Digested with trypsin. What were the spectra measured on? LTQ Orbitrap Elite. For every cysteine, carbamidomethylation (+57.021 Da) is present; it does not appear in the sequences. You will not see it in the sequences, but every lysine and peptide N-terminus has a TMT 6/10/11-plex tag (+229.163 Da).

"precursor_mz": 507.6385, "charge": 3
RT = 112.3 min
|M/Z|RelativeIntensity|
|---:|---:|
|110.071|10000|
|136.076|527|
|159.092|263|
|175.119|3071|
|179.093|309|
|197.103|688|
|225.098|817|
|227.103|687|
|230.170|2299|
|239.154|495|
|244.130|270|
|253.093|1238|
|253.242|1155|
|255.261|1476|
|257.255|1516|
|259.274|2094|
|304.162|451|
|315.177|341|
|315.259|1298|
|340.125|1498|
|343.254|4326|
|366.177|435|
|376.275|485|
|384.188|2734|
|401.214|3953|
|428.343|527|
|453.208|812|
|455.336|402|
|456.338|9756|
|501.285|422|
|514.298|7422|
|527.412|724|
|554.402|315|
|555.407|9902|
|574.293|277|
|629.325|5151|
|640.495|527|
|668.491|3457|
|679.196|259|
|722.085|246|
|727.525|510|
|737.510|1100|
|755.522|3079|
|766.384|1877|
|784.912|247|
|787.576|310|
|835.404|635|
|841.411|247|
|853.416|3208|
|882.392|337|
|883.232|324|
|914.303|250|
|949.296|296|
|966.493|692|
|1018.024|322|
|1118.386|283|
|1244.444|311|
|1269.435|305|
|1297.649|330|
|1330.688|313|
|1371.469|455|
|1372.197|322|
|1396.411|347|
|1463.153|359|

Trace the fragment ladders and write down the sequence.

The precursor, m/z 507.6385 with charge state 3+, has neutral mass 1519.894 Da.

y series | from C-terminus | start H2O + H+ (19.018):
y1 175.119: +156.101 = R
y2 304.162: +129.043 = E
y3 401.214: +97.052 = P
y4 514.298: +113.084 = L/I
y5 629.325: +115.027 = D
y6 766.384: +137.059 = H
y7 853.416: +87.032 = S
y8 966.493: +113.077 = L/I
Mass difference, last y ion to MH+: 554.41 = an unresolved gap

b ladder, read from the N-terminal end, beginning with a proton (1.007):
b1 343.254: +342.247 = L/I with the terminal +229.16
b2 456.338: +113.084 = L/I
b3 555.407: +99.069 = V
b4 668.491: +113.084 = L/I
b5 755.522: +87.031 = S

The match is the peptide ILVISHDIPER. Its calculated mass is 1519.893 Da. The steps do not tell L from I, so the letters chosen there are not shown by the ladders.

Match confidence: secure
Fragment matches: [(110.07, "imm. H"), (555.41, "b3+"), (456.34, "b2+"), (514.30, "y4+"), (629.33, "y5+"), (343.25, "b1+"), (401.21, "y3+"), (668.49, "b4+"), (853.42, "y7+"), (755.52, "b5+"), (175.12, "y1+"), (384.19, "y3-NH3+"), (230.17, "tag ion"), (766.38, "y6+"), (340.13, "internal-SHD"), (315.26, "a1+"), (253.09, "internal-HD"), (737.51, "b5-H2O+"), (225.10, "internal-SH"), (453.21, "internal-ISHD"), (527.41, "a3+"), (966.49, "y8+"), (197.10, "internal-SH-CO"), (227.10, "internal-PE"), (835.40, "y7-H2O+"), (428.34, "a2+"), (640.50, "a4+"), (727.53, "a5+"), (304.16, "y2+"), (366.18, "internal-HDI")]